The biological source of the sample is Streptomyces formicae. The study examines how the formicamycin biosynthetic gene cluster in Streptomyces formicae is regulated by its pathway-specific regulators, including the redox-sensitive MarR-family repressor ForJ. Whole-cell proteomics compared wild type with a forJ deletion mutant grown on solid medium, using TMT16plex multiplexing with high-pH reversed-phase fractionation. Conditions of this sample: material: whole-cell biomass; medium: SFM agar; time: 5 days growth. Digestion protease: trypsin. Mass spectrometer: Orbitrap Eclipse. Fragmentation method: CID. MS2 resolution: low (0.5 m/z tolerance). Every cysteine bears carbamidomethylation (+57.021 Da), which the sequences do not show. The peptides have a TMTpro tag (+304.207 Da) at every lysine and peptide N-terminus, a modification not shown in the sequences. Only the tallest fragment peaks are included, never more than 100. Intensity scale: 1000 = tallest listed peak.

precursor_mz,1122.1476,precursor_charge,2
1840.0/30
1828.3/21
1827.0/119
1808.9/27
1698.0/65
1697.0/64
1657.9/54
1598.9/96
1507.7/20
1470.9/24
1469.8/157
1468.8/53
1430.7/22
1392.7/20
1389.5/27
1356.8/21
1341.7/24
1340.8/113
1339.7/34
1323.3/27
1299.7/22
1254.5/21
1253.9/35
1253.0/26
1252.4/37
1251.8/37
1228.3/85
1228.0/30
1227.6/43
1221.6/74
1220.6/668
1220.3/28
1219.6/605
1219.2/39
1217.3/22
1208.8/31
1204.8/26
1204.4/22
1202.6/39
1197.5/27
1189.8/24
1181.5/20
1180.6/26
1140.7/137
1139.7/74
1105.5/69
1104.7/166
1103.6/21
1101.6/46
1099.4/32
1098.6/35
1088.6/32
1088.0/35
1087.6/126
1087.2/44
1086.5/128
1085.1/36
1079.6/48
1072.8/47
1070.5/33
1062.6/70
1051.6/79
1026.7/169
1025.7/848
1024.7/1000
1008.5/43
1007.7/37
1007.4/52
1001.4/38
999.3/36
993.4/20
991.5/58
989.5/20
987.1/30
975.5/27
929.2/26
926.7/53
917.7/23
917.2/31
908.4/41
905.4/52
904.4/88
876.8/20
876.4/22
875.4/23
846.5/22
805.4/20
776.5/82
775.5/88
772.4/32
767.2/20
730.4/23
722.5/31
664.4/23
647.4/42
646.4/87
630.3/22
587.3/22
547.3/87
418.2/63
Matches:
  LEVEESIDPNILSLLVR (0.99)
Mods: only the fixed ones
Monoisotopic mass: 2242.2745 Da
Error: +2.7 ppm
Explained intensity: 38%
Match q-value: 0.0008
From protein: Polyphosphate kinase (ppk, A0A291QBH5)
Protein positions: 350-366
Observed mass: 2242.281 Da
Residues whose order the peaks leave open: P9-N10, S13-R17
Assignments: 587.3 -> y5; 1024.7 -> y9; 1139.7 -> y10; 1468.8 -> y13; 1697.0 -> y15; 418.2 -> b1; 547.3 -> b2; 646.4 -> b3; 775.5 -> b4; 904.4 -> b5; 991.5 -> b6; 1104.7 -> b7; 1219.6 -> b8; 1430.7 -> b10; 1007.7 -> y9-NH3; 1086.5 -> b7-H2O; 1840.0 -> b14-NH3; 647.4 -> b3 isotope; 905.4 -> b5 isotope; 1105.5 -> b7 isotope; 1698.0 -> y15 isotope